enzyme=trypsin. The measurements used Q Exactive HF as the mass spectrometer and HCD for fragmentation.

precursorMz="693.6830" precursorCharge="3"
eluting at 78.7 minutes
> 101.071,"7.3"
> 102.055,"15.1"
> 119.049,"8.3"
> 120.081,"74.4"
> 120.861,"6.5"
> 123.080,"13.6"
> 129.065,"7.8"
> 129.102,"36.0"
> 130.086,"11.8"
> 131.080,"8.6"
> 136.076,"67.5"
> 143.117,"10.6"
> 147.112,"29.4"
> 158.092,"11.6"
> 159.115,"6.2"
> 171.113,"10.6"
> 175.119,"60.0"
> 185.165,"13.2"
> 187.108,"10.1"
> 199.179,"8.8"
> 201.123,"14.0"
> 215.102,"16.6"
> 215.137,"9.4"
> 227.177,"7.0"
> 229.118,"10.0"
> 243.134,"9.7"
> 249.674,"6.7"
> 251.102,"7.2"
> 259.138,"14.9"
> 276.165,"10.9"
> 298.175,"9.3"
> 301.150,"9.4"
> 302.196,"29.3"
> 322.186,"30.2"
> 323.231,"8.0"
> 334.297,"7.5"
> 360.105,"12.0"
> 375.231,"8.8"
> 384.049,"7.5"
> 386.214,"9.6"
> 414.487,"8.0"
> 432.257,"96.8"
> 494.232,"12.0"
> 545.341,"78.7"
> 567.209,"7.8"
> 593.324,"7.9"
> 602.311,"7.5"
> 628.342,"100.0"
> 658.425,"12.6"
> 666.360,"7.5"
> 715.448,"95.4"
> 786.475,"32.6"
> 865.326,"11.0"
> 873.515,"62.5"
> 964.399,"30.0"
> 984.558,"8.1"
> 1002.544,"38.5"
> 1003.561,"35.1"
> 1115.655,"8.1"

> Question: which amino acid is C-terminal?
Arginine, written R.

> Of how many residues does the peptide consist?
A total of 20 residues.

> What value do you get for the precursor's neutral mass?
From (m/z − 1.00728) × 3 we get 2078.027 Da.

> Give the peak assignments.
175.119 is y1 | 276.165 is y2 | 375.231 is y3 | 432.257 is y4 | 545.341 is y5 | 658.425 is y6 | 715.448 is y7 | 786.475 is y8 | 873.515 is y9 | 1002.544 is y10 | 1115.655 is y11 | 215.102 is b2 | 865.326 is b8 | 964.399 is b9 | 158.092 is y1-NH3 | 259.138 is y2-NH3 | 984.558 is y10-H2O | 187.108 is a2 | 101.071 is int(AG-CO) | 129.065 is int(AG) | 143.117 is int(GI-CO) | 171.113 is int(GI) | 199.179 is int(IL-CO) | 201.123 is int(VT) | 215.137 is int(IE-CO) | 227.177 is int(IL) | 243.134 is int(IE) | 301.150 is int(SNV) | 102.055 is imm. E | 136.076 is imm. Y

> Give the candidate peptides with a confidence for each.
VDYDGNSNVIESAGILGVTR
Certainty: 99%

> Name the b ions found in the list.
b2, b8 and b9.

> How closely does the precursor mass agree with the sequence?
Since the calculated m/z is 693.6833, the error works out to -0.4 ppm.

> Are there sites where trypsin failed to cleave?
It has none.